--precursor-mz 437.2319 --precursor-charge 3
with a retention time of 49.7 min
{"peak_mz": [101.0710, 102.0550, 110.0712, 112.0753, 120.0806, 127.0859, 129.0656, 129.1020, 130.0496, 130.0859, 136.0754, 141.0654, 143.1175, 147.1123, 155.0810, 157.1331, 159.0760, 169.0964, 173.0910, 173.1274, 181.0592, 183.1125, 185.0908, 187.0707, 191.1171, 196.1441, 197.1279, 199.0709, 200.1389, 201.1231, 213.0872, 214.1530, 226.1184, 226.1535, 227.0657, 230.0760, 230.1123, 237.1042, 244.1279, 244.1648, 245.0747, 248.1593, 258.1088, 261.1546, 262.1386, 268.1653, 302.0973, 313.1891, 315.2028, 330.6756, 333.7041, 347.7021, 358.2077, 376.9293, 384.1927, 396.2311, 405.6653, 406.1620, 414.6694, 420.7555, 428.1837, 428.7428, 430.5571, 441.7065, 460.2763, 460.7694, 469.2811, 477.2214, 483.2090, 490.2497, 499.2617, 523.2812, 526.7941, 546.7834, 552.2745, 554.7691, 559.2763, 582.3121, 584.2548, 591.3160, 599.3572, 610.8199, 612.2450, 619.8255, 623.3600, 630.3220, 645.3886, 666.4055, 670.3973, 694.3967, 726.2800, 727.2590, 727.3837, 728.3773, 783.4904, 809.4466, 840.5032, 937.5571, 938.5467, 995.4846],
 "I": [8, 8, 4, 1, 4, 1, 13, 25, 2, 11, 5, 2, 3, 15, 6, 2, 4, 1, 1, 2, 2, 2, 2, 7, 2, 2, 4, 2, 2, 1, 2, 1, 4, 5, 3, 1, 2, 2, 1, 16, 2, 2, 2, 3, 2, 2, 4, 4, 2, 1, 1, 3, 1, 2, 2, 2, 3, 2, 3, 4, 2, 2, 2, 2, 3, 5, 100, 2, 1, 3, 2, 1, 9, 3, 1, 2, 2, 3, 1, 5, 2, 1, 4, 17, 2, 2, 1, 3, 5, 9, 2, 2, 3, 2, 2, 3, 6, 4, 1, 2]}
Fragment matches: [(147.11, "y1 +K"), (244.16, "y2 +P"), (315.20, "y3 +A"), (599.36, "y5 +RQ"), (670.40, "y6 +A"), (840.50, "y8 +GL"), (420.76, "y8^2"), (937.56, "y9 +P"), (469.28, "y9^2"), (526.79, "y10^2 +D"), (591.32, "y11^2 +E"), (619.83, "y12^2 +G"), (129.07, "b2 +AG"), (258.11, "b3 +E"), (995.48, "b10"), (129.10, "y1-18"), (130.09, "y1-17"), (226.15, "y2-18"), (460.77, "y9-17^2"), (582.31, "y11-18^2"), (610.82, "y12-18^2"), (101.07, "a2"), (230.11, "a3"), (127.09, "internal PG-28"), (155.08, "internal PG"), (159.08, "internal GE-28"), (169.10, "internal AP"), (185.09, "internal DP-28"), (187.07, "internal GE"), (213.09, "internal DP"), (227.07, "internal ED-18"), (245.07, "internal ED"), (268.17, "internal PGL"), (302.10, "internal GED"), (623.36, "internal PGLARQ"), (102.06, "E immonium")]
Top candidate: AGEDPGLARQAPK
Confidence in the match: very strong, 99%
Modifications: none
Formula: C55H92N18O19
Calculated mass: 1308.6786 Da
Precursor mass error: -3.6 ppm
Share of listed intensity explained: 67%
Source protein: Dermcidin (DCD, P81605)
Location: 45-57

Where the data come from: The sample under study is from Homo sapiens. Experimental condition: material: colorectal tissue, microdissected cells (FFPE); clinical group: normal mucosa. Fragment ions were generated by HCD.